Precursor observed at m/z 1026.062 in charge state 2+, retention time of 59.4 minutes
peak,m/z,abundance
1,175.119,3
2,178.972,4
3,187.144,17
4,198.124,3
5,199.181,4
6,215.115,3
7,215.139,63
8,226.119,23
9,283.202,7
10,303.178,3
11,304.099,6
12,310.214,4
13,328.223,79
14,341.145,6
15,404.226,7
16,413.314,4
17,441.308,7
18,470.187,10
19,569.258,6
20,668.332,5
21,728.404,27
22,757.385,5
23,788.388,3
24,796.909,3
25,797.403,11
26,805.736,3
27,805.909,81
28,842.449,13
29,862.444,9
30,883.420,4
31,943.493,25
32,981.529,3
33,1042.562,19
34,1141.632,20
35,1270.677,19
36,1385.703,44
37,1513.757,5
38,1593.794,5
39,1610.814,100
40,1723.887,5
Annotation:
175.119 y1+
187.144 a2+
198.124 int PQ-CO
215.139 b2+
226.119 int PQ
303.178 y2+
310.214 b3-H2O+
328.223 b3+
341.145 int PQN[+0.9840]
404.226 y3+
413.314 a4+
441.308 b4+
470.187 int PQN[+0.9840]E
569.258 int PQN[+0.9840]EV
728.404 y6+
757.385 y13++
796.909 y14-H2O++
797.403 y14-NH3++
805.909 y14++
842.449 y7+
862.444 y15++
943.493 y8+
1042.562 y9+
1141.632 y10+
1270.677 y11+
1385.703 y12+
1513.757 y13+
1593.794 y14-NH3+
1610.814 y14+
1723.887 y15+
Candidate sequences:
* TLLLPQN[+0.9840]EVVTNPNLTQR | almost certain, 99%
Calculated mass: 2050.1059 Da
Bonds covered: 14 of 17
Neutral mass: 2050.109 Da
Residues whose order the peaks leave open: T1-L2, P13-L15

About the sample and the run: Organism(s): Maribacter sp. MAR_2009_72. Conditions of this sample: strain: MAR_2009_72 (DSM 29384); material: cells; medium: HaHa_100V with 0.3 g/L casamino acids; treatment: galactose; dose: 2 g/L; time: harvest at OD600 0.25. The digesting enzyme was trypsin. Fragmentation by HCD; spectra measured on Q Exactive HF.